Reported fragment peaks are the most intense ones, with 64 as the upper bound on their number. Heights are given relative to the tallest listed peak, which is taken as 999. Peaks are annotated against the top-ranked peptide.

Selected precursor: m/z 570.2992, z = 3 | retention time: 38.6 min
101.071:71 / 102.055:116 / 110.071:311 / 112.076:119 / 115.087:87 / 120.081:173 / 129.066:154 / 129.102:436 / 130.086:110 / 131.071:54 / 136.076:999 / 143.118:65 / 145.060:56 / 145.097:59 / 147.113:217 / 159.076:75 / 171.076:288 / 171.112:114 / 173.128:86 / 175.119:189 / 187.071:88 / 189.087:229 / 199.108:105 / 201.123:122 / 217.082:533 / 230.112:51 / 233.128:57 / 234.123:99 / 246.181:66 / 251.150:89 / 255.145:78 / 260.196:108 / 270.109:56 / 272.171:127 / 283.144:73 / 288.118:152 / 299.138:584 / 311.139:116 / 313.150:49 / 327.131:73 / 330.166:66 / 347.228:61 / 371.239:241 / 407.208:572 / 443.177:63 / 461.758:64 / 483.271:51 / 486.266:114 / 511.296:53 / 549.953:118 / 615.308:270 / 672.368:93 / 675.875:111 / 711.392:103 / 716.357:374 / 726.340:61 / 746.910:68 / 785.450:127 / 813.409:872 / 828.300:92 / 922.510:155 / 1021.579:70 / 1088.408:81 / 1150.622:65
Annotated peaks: {"y1": 147.113, "y2": 246.181, "y3": 347.228, "y6": 672.368, "y7": 785.450, "y8": 922.510, "y8 2+": 461.758, "y9": 1021.579, "y9 2+": 511.296, "y10": 1150.622, "y12 2+": 675.875, "y13 2+": 711.392, "y14 2+": 746.910, "b2": 217.082, "b3": 288.118, "y1-H2O": 129.102, "y1-NH3": 130.086, "b3-H2O": 270.109, "a2": 189.087, "internal AAS": 230.112, "internal SLE": 330.166, "imm E": 102.055, "imm H": 110.071}
Sequences that fit:
#1 TDAASLEVHLSTHTVK (99%)
PTMs: none
Calculated mass: 1707.8792 Da
Backbone bonds with an ion: 11 of 15
Taxon: Homo sapiens
Precursor neutral mass: 1707.876 Da
Termini: one end was not made by the enzyme
Stretches of unproven order: T1-D2, S5-L6, S11-H13

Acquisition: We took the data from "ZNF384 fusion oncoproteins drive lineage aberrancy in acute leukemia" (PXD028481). The analysed material came from Homo sapiens. The proteins underwent trypsin digestion. MS/MS on Q Exactive, fragmentation by HCD.